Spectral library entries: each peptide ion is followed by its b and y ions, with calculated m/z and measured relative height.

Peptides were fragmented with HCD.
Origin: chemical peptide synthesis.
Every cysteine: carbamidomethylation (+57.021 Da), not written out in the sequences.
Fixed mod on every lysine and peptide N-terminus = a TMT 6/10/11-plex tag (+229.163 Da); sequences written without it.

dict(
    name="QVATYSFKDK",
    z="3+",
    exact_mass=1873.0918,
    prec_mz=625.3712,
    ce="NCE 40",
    peaks=[(120.081, 90, "Imm-F"), (358.229, 999, "b1"), (376.276, 979, "y1"), (424.784, 70, "y3^2+"), (457.297, 460, "b2"), (491.303, 280, "y2"), (498.318, 70, "y4^2+"), (528.334, 350, "b3"), (541.834, 150, "y5^2+"), (623.366, 110, "y6^2+"), (629.382, 300, "b4"), (673.890, 130, "y7^2+"), (709.408, 270, "y8^2+"), (749.919, 230, "b9^2+"), (758.942, 350, "y9^2+"), (792.445, 140, "b5"), (848.561, 90, "y3"), (879.477, 130, "b6"), (995.629, 90, "y4"), (1026.546, 50, "b7"), (1082.661, 140, "y5"), (1245.724, 120, "y6"), (1346.772, 60, "y7"), (1417.809, 70, "y8")]
)

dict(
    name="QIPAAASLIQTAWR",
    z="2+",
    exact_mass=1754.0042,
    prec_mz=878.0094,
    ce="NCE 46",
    peaks=[(175.119, 230, "y1"), (358.229, 999, "b1"), (361.198, 40, "y2"), (432.235, 40, "y3"), (471.313, 230, "b2"), (533.283, 30, "y4"), (568.366, 10, "b3"), (639.403, 80, "b4"), (661.342, 20, "y5"), (710.440, 60, "b5"), (774.426, 20, "y6"), (781.477, 40, "b6"), (868.509, 60, "b7"), (887.510, 10, "y7"), (974.542, 20, "y8"), (981.593, 10, "b8"), (1045.579, 10, "y9"), (1116.616, 10, "y10"), (1284.706, 60, "y12"), (1397.790, 10, "y13")]
)

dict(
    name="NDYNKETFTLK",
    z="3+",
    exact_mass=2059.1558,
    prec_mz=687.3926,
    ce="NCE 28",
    peaks=[(344.213, 150, "b1"), (376.276, 390, "y1"), (459.240, 909, "b2"), (489.360, 210, "y2"), (547.306, 240, "b5^2+"), (590.407, 280, "y3"), (611.827, 809, "b6^2+"), (622.303, 70, "b3"), (662.351, 549, "b7^2+"), (719.937, 160, "y8^2+"), (735.885, 370, "b8^2+"), (737.476, 280, "y4"), (786.409, 240, "b9^2+"), (801.469, 999, "y9^2+"), (838.524, 230, "y5"), (842.951, 210, "b10^2+"), (858.982, 140, "y10^2+"), (967.566, 80, "y6")]
)

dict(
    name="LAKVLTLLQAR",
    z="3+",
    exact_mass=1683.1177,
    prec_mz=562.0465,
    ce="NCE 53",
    peaks=[(175.119, 999, "y1"), (246.156, 190, "y2"), (343.254, 679, "b1"), (374.215, 120, "y3"), (386.278, 659, "b3^2+"), (414.291, 350, "b2"), (435.812, 719, "b4^2+"), (457.295, 60, "y8^2+"), (487.299, 150, "y4"), (492.355, 739, "b5^2+"), (542.878, 669, "b6^2+"), (599.420, 120, "b7^2+"), (600.383, 150, "y5"), (671.443, 80, "y10^2+"), (701.430, 140, "y6"), (771.549, 70, "b3"), (814.515, 180, "y7"), (870.618, 30, "b4"), (913.583, 110, "y8")]
)

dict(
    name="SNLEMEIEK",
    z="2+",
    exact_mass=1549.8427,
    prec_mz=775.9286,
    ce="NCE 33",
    peaks=[(317.202, 333, "b1"), (376.276, 899, "y1"), (431.245, 533, "b2"), (505.318, 599, "y2"), (544.329, 433, "b3"), (618.402, 566, "y3"), (673.372, 932, "b4"), (747.445, 400, "y4"), (804.412, 500, "b5"), (878.485, 666, "y5"), (933.455, 999, "b6"), (1007.528, 466, "y6"), (1046.539, 533, "b7"), (1120.612, 266, "y7"), (1175.582, 533, "b8"), (1234.655, 233, "y8")]
)

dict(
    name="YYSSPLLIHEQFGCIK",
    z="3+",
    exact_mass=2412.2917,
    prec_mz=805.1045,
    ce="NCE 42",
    peaks=[(376.276, 929, "y1"), (393.234, 470, "b1"), (489.360, 290, "y2"), (556.297, 290, "b2"), (624.324, 50, "y8^2+"), (643.329, 380, "b3"), (649.390, 160, "y3"), (652.366, 30, "b9^2+"), (706.412, 420, "y4"), (716.887, 50, "b10^2+"), (730.361, 999, "b4"), (827.414, 50, "b5"), (853.480, 280, "y5"), (940.498, 959, "b6"), (981.539, 140, "y6"), (1053.582, 480, "b7"), (1110.582, 120, "y7"), (1166.666, 120, "b8"), (1247.640, 60, "y8")]
)